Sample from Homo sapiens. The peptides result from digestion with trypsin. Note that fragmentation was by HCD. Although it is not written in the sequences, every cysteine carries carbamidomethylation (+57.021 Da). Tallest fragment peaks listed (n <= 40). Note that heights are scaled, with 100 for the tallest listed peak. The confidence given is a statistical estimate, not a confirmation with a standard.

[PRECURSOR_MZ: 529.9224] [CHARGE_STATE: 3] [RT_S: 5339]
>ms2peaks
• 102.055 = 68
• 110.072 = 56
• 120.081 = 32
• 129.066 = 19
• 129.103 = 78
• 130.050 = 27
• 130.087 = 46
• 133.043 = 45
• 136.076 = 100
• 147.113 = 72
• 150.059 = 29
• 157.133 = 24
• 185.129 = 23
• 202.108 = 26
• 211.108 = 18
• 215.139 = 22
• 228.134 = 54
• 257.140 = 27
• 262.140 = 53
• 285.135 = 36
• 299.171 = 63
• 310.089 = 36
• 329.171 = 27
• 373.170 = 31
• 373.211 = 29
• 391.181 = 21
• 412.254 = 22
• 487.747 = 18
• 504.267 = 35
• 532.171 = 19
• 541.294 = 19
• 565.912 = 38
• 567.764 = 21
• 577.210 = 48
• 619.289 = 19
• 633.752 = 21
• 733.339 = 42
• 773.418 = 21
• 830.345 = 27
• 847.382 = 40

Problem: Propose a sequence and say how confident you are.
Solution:
#1 VQALEEANNDLEN[Deamidated]K, 99%

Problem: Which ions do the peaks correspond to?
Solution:
147.113: y1
262.140: y2
391.181: y3
504.267: y4
619.289: y5
733.339: y6
847.382: y7
228.134: b2
299.171: b3
412.254: b4
541.294: b5
129.103: y1-H2O
130.087: y1-NH3
373.170: y3-H2O
830.345: y7-NH3
211.108: b2-NH3
102.055: imm E

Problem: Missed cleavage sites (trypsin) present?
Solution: Zero missed sites.

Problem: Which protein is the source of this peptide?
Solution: Keratin, type I cytoskeletal 9 (KRT9, P35527), residues 171 to 184.

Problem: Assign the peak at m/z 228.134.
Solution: m/z 228.134 is due to b2, that is, the first 2 residues (VQ), charge 1+.